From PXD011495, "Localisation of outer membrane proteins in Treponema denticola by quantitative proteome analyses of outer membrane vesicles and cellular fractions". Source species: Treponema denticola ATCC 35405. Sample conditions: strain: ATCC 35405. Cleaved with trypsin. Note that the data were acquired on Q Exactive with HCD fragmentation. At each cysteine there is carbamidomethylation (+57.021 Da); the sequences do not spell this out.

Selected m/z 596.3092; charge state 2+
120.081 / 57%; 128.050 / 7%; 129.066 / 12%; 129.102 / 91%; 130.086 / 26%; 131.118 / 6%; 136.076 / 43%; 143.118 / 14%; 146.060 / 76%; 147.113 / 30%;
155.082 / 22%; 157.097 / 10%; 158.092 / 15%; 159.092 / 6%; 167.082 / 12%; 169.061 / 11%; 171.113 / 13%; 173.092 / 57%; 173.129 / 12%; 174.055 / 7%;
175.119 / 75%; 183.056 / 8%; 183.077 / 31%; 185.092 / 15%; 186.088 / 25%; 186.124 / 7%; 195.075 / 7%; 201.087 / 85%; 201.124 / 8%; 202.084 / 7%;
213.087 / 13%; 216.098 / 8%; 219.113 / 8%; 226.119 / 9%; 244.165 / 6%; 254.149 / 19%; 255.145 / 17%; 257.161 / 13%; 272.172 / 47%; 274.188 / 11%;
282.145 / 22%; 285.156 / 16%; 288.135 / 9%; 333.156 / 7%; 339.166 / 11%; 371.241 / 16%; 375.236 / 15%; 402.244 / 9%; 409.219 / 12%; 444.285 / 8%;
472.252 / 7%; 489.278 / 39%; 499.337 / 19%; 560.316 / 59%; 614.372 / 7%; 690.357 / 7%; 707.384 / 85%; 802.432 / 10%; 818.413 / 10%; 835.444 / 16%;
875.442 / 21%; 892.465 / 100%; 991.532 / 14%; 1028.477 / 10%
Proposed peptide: EAVGQFASQVR [0.99]
Formula: C51H82N16O17
Monoisotopic mass: 1190.6044 Da
Precursor mass error: -0.5 ppm
Bond coverage: 9 of 10
Organism: Treponema denticola
Observed mass: 1190.604 Da
Order taken from the database: E1-A2
Peak assignments:
120.081 / 57% Imm-F; 128.050 / 7% unassigned; 129.066 / 12% unassigned; 129.102 / 91% VG-CO internal; 130.086 / 26% unassigned; 131.118 / 6% unassigned; 136.076 / 43% unassigned; 143.118 / 14% AV-CO internal; 146.060 / 76% unassigned; 147.113 / 30% unassigned;
155.082 / 22% unassigned; 157.097 / 10% VG internal; 158.092 / 15% y1-NH3; 159.092 / 6% unassigned; 167.082 / 12% unassigned; 169.061 / 11% unassigned; 171.113 / 13% AV internal; 173.092 / 57% a2; 173.129 / 12% unassigned; 174.055 / 7% unassigned;
175.119 / 75% y1; 183.056 / 8% unassigned; 183.077 / 31% b2-H2O; 185.092 / 15% unassigned; 186.088 / 25% GQ internal; 186.124 / 7% unassigned; 195.075 / 7% unassigned; 201.087 / 85% b2; 201.124 / 8% unassigned; 202.084 / 7% unassigned;
213.087 / 13% unassigned; 216.098 / 8% SQ internal; 219.113 / 8% FA internal; 226.119 / 9% unassigned; 244.165 / 6% unassigned; 254.149 / 19% unassigned; 255.145 / 17% unassigned; 257.161 / 13% y2-NH3; 272.172 / 47% unassigned; 274.188 / 11% y2;
282.145 / 22% b3-H2O; 285.156 / 16% VGQ internal; 288.135 / 9% unassigned; 333.156 / 7% GQF internal; 339.166 / 11% b4-H2O; 371.241 / 16% unassigned; 375.236 / 15% unassigned; 402.244 / 9% y3; 409.219 / 12% y7-H2O 2+; 444.285 / 8% unassigned;
472.252 / 7% y4-NH3; 489.278 / 39% y4; 499.337 / 19% unassigned; 560.316 / 59% y5; 614.372 / 7% unassigned; 690.357 / 7% y6-NH3; 707.384 / 85% y6; 802.432 / 10% unassigned; 818.413 / 10% y7-NH3; 835.444 / 16% y7;
875.442 / 21% y8-NH3; 892.465 / 100% y8; 991.532 / 14% y9; 1028.477 / 10% unassigned